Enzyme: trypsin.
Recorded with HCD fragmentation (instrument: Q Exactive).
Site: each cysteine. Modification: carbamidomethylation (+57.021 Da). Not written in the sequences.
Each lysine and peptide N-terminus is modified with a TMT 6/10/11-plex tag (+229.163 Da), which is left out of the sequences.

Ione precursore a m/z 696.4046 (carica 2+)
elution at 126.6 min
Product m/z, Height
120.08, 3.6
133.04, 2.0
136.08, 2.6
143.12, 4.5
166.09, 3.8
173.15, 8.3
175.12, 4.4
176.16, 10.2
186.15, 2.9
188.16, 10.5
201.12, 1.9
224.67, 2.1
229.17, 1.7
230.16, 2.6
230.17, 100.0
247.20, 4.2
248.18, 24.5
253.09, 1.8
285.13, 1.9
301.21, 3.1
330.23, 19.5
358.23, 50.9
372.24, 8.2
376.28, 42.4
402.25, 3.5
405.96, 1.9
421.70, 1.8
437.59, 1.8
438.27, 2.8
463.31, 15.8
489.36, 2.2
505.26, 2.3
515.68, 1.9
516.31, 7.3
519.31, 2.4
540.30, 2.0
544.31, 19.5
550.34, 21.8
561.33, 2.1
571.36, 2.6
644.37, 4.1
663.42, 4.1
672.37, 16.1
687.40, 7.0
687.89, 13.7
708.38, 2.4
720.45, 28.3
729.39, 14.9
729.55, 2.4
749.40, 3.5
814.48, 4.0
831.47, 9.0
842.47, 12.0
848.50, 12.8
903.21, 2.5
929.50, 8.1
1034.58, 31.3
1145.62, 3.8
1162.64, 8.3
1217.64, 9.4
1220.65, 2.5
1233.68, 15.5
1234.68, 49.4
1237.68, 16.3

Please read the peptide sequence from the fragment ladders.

The precursor's neutral mass is 1390.795 Da, given m/z 696.4046 and charge 2+.

From a start of water plus a proton (19.018), the y ions read from the C-terminal end:
y1 376.28: +357.26 = K(+229.16)
y2 463.31: +87.03 = S
y3 550.34: +87.03 = S
y4 663.42: +113.08 = L/I
y5 720.45: +57.03 = G
y6 848.50: +128.05 = Q
y7 1034.58: +186.08 = W
Mass difference, last y ion to MH+: 357.22 = Q with the terminal +229.16

With a proton (1.007) as the starting point, the b ladder from the N-terminus reads:
b1 358.23: +357.22 = Q with the terminal +229.16
b2 544.31: +186.08 = W
b3 672.37: +128.06 = Q
b4 729.39: +57.02 = G
b5 842.47: +113.08 = L/I
b6 929.50: +87.03 = S
What is left from the last b ion to MH+ less water: 444.29 = a gap (could be K(+229.16) + S, in either order)

Calculated mass 1390.797 Da; matched peptide QWQGLSSK. Caveat: nothing in these steps tells L from I.

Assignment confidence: 99%
Peak annotations: y1 +K = 376.28, y2 +S = 463.31, y3 +S = 550.34, y4 +L = 663.42, y5 +G = 720.45, y6 +Q = 848.50, y7 +W = 1034.58, b1 +Q = 358.23, b2 +W = 544.31, b3 +Q = 672.37, b4 +G = 729.39, b5 +L = 842.47, b6 +S = 929.50, y6-NH3 = 831.47, a1 = 330.23, a2 = 516.31, a3 = 644.37, a5 = 814.48, precursor-H2O++ = 687.40, precursor-NH3++ = 687.89, int LS = 201.12, tag ion = 230.17